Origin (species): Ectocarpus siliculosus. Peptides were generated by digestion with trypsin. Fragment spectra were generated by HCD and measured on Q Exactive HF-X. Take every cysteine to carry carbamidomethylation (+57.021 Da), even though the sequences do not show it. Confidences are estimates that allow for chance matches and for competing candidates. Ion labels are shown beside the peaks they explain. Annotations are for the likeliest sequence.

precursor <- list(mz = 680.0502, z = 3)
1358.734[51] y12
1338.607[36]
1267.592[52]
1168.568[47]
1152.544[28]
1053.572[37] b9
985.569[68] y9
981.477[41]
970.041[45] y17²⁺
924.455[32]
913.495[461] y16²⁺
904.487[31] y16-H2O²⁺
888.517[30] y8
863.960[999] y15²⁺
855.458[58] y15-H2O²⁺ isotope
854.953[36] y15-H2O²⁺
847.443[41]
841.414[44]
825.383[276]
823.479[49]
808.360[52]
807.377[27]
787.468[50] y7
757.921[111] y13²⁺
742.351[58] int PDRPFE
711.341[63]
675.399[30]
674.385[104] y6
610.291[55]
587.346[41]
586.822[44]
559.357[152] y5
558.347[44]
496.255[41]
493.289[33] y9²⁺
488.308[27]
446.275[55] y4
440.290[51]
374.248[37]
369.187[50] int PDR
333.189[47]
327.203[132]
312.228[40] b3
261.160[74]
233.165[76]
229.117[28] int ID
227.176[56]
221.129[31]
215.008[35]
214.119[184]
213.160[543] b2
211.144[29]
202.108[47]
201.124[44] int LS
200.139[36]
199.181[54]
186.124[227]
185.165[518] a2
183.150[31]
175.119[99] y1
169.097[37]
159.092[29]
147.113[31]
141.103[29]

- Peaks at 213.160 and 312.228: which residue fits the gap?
  Here the gap is 99.068, a match for valine (V) with its residue mass of 99.068.

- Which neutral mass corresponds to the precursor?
  2037.129 Da [(m/z − 1.00728) × 3].

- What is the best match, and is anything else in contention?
  VIVPDRPFEPTIDLALSR (0.99)
Probably mixed in: NVILFIADGNGVNTNYGTR, 3+, precursor 680.02. Ions: 214.119 b2, 327.203 b3, 333.189 y3, 440.290 b4, 496.255 y4, 610.291 y5, 711.341 y6, 825.383 y7, 924.455 y8, 981.477 y9, 1152.544 y11, 1338.607 y13